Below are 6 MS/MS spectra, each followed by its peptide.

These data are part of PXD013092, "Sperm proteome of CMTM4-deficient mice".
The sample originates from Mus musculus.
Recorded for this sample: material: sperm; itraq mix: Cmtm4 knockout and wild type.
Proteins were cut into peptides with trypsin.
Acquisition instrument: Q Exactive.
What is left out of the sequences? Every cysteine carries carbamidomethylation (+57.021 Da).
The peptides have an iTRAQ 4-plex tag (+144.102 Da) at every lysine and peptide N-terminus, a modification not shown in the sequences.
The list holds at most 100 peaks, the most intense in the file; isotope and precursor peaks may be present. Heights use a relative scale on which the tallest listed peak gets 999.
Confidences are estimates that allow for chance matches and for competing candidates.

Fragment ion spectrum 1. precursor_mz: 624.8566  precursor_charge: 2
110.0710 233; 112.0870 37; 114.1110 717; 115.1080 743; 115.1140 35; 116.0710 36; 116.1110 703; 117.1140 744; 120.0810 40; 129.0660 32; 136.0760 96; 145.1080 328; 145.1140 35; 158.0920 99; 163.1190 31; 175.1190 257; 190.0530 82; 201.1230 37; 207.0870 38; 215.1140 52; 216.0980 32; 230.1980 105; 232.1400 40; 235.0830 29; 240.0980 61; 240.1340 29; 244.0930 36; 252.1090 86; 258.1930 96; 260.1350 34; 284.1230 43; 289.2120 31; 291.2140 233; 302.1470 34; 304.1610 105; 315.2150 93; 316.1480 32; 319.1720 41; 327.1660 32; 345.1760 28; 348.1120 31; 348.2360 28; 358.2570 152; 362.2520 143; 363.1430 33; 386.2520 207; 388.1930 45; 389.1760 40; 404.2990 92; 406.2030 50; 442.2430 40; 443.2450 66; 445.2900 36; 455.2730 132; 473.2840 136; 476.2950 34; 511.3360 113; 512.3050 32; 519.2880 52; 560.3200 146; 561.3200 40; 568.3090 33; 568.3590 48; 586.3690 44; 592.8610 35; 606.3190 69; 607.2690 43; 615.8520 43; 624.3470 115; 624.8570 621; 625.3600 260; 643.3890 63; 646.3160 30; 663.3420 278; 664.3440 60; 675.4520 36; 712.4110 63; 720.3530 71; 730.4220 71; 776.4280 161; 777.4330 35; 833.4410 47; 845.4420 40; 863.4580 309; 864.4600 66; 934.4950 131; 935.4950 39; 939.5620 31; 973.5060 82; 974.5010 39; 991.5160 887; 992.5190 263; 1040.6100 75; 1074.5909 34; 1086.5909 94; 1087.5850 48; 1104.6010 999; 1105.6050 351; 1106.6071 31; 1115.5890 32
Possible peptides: {"LGASLGSLSSGR": 0.99}
Molecular formula: C49[13C]3H93N16[15N]O18; Calculated monoisotopic mass: 1247.6955 Da; Organism: Mus musculus
Ion assignments: 112.0870: Imm-R-NH3, 114.1110: reporter, 115.1080: reporter, 115.1140: reporter, 116.1110: reporter, 117.1140: reporter, 129.0660: internal GA, 145.1080: tag ion, 158.0920: y1-NH3, 175.1190: y1, 201.1230: internal SL, 215.1140: y2-NH3, 216.0980: internal GAS, 230.1980: a1, 232.1400: y2, 258.1930: b1, 302.1470: y3-NH3, 315.2150: b2, 319.1720: y3, 345.1760: internal SLGS, 358.2570: a3, 386.2520: b3, 388.1930: y4-H2O, 389.1760: y4-NH3, 406.2030: y4, 445.2900: a4, 455.2730: b4-H2O, 473.2840: b4, 519.2880: y5, 568.3590: b5-H2O, 586.3690: b5, 606.3190: y6, 615.8520: p-H2O++, 624.8570: p++, 625.3600: p++ iso1, 643.3890: b6, 646.3160: y7-NH3, 663.3420: y7, 664.3440: y7 iso1, 712.4110: b7-H2O, 730.4220: b7, 776.4280: y8, 777.4330: y8 iso1, 845.4420: y9-H2O, 863.4580: y9, 864.4600: y9 iso1, 934.4950: y10, 935.4950: y10 iso1, 973.5060: y11-H2O, 974.5010: y11-H2O iso1, 991.5160: y11, 992.5190: y11 iso1, 1074.5909: b11

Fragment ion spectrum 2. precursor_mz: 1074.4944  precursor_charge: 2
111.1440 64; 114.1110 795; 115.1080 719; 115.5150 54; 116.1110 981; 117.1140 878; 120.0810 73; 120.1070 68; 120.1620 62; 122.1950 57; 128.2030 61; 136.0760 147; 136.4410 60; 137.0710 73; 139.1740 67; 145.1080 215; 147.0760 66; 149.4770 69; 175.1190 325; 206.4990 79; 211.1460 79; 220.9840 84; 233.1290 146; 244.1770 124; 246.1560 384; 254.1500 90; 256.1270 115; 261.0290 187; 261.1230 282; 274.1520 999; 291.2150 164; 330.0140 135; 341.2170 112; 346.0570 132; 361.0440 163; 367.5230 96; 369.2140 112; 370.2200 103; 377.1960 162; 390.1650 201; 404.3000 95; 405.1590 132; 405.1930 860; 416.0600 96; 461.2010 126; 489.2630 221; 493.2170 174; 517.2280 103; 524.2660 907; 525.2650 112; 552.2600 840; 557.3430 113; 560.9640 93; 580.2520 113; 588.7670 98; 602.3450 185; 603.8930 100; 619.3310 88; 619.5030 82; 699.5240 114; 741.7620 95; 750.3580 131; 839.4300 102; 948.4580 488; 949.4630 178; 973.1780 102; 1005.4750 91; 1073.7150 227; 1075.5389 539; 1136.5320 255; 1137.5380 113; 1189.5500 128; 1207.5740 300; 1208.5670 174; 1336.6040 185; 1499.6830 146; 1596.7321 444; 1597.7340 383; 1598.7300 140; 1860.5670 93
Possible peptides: {"EMFPYEASTPTGISASCR": 0.99}
Molecular formula: C89[13C]3H142N23[15N]O31S2; Calculated monoisotopic mass: 2146.9785 Da; Organism: Mus musculus
Ion assignments: 114.1110: reporter, 115.1080: reporter, 116.1110: reporter, 117.1140: reporter, 120.0810: Imm-F, 136.0760: Imm-Y, 145.1080: tag ion, 175.1190: y1, 233.1290: internal PY-CO, 246.1560: a1, 256.1270: internal PTG, 261.1230: internal PY, 274.1520: b1, 369.2140: internal PTGI, 377.1960: a2, 390.1650: internal PYE, 405.1590: y3-NH3, 405.1930: b2, 461.2010: internal PYEA, 493.2170: y4, 524.2660: a3, 525.2650: a3 iso1, 552.2600: b3, 580.2520: y5, 750.3580: y7, 948.4580: y9, 949.4630: y9 iso1, 1136.5320: y11, 1137.5380: y11 iso1, 1189.5500: y12-H2O, 1207.5740: y12, 1208.5670: y12 iso1, 1336.6040: y13, 1499.6830: y14, 1596.7321: y15, 1597.7340: y15 iso1, 1598.7300: y15 iso2

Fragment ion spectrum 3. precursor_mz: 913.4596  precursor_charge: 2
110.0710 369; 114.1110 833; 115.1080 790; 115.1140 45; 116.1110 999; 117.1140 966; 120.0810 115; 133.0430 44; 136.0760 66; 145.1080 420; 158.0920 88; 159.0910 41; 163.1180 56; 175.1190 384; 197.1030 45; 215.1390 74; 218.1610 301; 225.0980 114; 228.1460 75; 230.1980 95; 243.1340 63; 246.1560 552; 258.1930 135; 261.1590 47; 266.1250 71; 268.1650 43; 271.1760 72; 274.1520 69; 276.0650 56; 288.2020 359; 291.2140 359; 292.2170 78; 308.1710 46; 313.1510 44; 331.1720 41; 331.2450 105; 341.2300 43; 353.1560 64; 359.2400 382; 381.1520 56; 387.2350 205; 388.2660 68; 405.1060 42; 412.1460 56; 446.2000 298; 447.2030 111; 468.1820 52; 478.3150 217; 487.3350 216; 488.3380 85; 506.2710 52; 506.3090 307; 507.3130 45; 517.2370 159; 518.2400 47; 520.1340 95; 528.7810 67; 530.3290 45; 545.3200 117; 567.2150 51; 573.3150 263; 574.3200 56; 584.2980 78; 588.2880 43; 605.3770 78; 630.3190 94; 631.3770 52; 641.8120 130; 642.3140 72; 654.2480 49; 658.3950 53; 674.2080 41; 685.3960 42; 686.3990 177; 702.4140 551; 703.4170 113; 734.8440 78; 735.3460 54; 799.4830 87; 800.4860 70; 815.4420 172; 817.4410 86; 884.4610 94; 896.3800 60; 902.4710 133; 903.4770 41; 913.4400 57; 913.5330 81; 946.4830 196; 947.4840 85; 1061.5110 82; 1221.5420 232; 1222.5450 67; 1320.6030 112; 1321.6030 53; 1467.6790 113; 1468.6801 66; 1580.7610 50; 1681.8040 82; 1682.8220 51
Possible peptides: {"TIFVCDEDATLELR": 0.99}
Molecular formula: C76[13C]3H128N19[15N]O27S; Calculated monoisotopic mass: 1824.9050 Da; Organism: Mus musculus
Ion assignments: 114.1110: reporter, 115.1080: reporter, 115.1140: reporter, 116.1110: reporter, 117.1140: reporter, 120.0810: Imm-F, 133.0430: Imm-C(cam), 145.1080: tag ion, 158.0920: y1-NH3, 175.1190: y1, 215.1390: internal TL, 218.1610: a1, 243.1340: internal LE, 246.1560: b1, 261.1590: internal IF, 271.1760: y2-NH3, 276.0650: internal CD, 288.2020: y2, 331.2450: a2, 341.2300: b2-H2O, 359.2400: b2, 405.1060: internal CDE, 478.3150: a3, 506.3090: b3, 507.3130: b3 iso1, 520.1340: internal CDED, 530.3290: y4, 605.3770: b4, 631.3770: y5, 702.4140: y6, 703.4170: y6 iso1, 817.4410: y7, 946.4830: y8, 947.4840: y8 iso1, 1061.5110: y9, 1221.5420: y10, 1222.5450: y10 iso1, 1320.6030: y11, 1321.6030: y11 iso1, 1467.6790: y12, 1468.6801: y12 iso1, 1580.7610: y13

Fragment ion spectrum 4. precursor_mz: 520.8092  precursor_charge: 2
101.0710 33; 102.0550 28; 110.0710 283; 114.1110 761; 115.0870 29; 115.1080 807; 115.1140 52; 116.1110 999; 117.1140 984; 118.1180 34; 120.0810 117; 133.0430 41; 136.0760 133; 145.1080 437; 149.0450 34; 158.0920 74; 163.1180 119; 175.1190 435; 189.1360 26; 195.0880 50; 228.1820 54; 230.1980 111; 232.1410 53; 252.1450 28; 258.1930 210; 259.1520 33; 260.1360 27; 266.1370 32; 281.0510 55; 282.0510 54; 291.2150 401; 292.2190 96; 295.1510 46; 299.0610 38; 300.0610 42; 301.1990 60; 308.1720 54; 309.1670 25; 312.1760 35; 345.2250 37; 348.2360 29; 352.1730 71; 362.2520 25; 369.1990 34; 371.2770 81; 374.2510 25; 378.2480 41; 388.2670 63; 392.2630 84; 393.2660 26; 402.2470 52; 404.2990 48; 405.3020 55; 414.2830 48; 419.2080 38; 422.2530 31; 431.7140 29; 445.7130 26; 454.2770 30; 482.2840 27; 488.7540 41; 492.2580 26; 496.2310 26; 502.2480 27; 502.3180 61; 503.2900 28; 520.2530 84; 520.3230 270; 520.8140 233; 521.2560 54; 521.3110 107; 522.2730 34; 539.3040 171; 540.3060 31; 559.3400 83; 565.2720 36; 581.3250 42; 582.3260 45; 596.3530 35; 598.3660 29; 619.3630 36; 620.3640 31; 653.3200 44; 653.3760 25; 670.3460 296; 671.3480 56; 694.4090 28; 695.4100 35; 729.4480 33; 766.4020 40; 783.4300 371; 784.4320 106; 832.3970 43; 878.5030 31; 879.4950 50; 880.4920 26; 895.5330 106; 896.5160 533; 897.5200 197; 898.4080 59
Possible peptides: {"LIMGIGHR": 0.99}
Molecular formula: C43[13C]3H81N14[15N]O10S; Calculated monoisotopic mass: 1039.6083 Da; Organism: Mus musculus
Ion assignments: 110.0710: Imm-H, 114.1110: reporter, 115.1080: reporter, 115.1140: reporter, 116.1110: reporter, 117.1140: reporter, 118.1180: reporter iso1, 145.1080: tag ion, 158.0920: y1-NH3, 175.1190: y1, 230.1980: a1, 258.1930: b1, 295.1510: y2-NH3, 308.1720: internal IGH, 312.1760: y2, 352.1730: y3-NH3, 369.1990: y3, 371.2770: b2, 482.2840: y4, 502.3180: b3, 520.8140: p++, 521.3110: p++ iso1, 539.3040: y5, 540.3060: y5 iso1, 559.3400: b4, 653.3200: y6-NH3, 670.3460: y6, 671.3480: y6 iso1, 729.4480: b6, 766.4020: y7-NH3, 783.4300: y7, 784.4320: y7 iso1

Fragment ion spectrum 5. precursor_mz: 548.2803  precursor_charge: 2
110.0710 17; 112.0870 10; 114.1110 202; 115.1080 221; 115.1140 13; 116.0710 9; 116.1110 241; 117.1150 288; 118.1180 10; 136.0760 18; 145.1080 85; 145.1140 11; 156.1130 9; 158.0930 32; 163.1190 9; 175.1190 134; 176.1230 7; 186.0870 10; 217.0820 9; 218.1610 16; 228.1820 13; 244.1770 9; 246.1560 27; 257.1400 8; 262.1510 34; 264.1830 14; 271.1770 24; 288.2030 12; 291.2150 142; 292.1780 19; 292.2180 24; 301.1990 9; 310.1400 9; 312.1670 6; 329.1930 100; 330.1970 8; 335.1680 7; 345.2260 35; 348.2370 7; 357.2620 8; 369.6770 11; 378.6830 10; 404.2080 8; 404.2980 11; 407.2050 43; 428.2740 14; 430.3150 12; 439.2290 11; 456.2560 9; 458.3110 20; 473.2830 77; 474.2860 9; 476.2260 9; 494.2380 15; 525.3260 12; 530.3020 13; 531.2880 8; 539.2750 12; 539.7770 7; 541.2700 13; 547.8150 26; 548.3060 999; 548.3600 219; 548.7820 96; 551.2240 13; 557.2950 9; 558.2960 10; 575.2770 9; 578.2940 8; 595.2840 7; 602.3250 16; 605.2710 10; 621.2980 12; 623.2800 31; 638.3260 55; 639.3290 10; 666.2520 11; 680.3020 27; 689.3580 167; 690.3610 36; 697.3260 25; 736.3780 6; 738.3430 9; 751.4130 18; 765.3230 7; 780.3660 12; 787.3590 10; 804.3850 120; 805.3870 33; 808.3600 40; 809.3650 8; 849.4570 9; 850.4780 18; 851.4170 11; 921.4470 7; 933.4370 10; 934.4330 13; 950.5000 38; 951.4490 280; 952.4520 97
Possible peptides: {"FDSEGQLR": 0.99}
Molecular formula: C44[13C]3H74N13[15N]O16; Calculated monoisotopic mass: 1094.5478 Da; Organism: Mus musculus
Ion assignments: 112.0870: Imm-R-NH3, 114.1110: reporter, 115.1080: reporter, 115.1140: reporter, 116.1110: reporter, 117.1150: reporter, 118.1180: reporter iso1, 145.1080: tag ion, 158.0930: y1-NH3, 175.1190: y1, 176.1230: y1 iso1, 264.1830: a1, 271.1770: y2-NH3, 288.2030: y2, 292.1780: b1, 407.2050: b2, 456.2560: y4-NH3, 473.2830: y4, 474.2860: y4 iso1, 476.2260: b3-H2O, 494.2380: b3, 539.2750: p-H2O++, 539.7770: p-H2O++ iso1, 595.2840: a4, 602.3250: y5, 605.2710: b4-H2O, 623.2800: b4, 680.3020: b5, 689.3580: y6, 690.3610: y6 iso1, 780.3660: a6, 787.3590: y7-NH3, 804.3850: y7, 805.3870: y7 iso1, 808.3600: b6, 809.3650: b6 iso1, 921.4470: b7

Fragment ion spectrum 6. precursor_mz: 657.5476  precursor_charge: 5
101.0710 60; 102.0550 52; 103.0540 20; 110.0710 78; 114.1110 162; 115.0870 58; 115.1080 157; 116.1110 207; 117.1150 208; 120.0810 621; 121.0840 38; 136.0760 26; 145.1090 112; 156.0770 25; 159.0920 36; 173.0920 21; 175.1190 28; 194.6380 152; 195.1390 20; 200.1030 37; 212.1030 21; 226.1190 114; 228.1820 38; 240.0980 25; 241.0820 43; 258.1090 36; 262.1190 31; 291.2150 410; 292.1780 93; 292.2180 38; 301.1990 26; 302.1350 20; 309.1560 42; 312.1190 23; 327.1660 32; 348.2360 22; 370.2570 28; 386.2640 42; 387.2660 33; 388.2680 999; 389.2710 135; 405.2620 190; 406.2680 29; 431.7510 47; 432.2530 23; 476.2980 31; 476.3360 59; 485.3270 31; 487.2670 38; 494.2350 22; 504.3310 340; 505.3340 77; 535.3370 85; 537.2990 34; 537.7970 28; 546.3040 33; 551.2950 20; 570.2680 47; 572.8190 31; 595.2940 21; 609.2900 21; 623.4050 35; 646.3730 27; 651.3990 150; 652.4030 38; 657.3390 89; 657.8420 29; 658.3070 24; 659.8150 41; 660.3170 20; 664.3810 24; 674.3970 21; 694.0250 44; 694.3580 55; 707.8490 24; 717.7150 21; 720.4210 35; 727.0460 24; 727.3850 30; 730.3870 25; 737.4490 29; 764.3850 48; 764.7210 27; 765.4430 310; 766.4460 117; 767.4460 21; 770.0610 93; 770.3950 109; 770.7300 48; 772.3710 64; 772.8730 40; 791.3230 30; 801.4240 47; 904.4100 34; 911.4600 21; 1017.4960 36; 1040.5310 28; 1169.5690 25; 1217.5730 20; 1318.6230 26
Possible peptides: {"FLVFNPQTAELLCHHQVEIAQEFPK": 0.99}
Molecular formula: C146[13C]6H231N37[15N]2O40S; Calculated monoisotopic mass: 3282.7103 Da; Organism: Mus musculus
Ion assignments: 101.0710: Imm-Q, 102.0550: Imm-E, 110.0710: Imm-H, 114.1110: reporter, 115.1080: reporter, 116.1110: reporter, 117.1150: reporter, 120.0810: Imm-F, 121.0840: Imm-F iso1, 145.1090: tag ion, 173.0920: internal TA, 194.6380: y2++, 195.1390: y2++ iso1, 200.1030: internal AQ, 212.1030: internal NP, 226.1190: internal PQ, 240.0980: internal QE-H2O, 258.1090: internal QE, 262.1190: internal FN, 291.2150: y1, 292.1780: b1, 292.2180: y1 iso1, 302.1350: internal TAE, 309.1560: internal PQT-H2O, 327.1660: internal PQT, 370.2570: y2-H2O, 388.2680: y2, 389.2710: y2 iso1, 405.2620: b2, 406.2680: b2 iso1, 476.3360: a3, 494.2350: internal HQVE, 504.3310: b3, 505.3340: b3 iso1, 535.3370: y3, 623.4050: a4, 646.3730: y4-H2O, 651.3990: b4, 652.4030: b4 iso1, 664.3810: y4, 694.0250: b16+++, 694.3580: b16+++ iso1, 727.0460: b17+++, 727.3850: b17+++ iso1, 737.4490: a5, 765.4430: b5, 766.4460: b5 iso1, 767.4460: b5 iso2, 770.0610: b18+++, 770.3950: b18+++ iso1, 770.7300: b18+++ iso2, 1040.5310: b16++